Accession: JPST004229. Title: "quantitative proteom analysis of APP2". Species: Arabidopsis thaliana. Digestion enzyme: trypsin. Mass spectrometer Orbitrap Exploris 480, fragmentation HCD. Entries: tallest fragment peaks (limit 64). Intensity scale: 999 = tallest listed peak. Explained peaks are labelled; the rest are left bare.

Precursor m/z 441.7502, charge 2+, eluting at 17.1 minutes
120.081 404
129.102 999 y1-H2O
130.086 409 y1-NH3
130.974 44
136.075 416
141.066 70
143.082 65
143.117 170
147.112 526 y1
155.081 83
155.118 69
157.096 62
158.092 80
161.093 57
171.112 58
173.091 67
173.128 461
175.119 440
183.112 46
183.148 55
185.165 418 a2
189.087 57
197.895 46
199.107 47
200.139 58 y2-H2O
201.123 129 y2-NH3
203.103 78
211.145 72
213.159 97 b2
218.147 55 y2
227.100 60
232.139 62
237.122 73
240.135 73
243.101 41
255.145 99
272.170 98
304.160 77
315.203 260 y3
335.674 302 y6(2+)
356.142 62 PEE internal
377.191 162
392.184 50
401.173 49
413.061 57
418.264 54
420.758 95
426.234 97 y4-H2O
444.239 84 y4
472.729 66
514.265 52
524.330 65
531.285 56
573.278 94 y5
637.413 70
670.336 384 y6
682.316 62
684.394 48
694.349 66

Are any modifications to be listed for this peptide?
No.

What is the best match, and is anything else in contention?
IVPEEPAK
Chance of being right: 99%
Not ruled out: -

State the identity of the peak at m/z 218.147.
Assignment for m/z 218.147: y2, i.e. the last 2 residues (AK), charge 1+.

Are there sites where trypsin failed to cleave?
No site was missed.

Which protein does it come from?
Uncharacterized protein (AXX17_At1g09210, A0A178W8C5), residues 137 to 144; it is shared, with other genes numbering 1.

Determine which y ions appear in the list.
y1, y2, y3, y4, y5 and y6.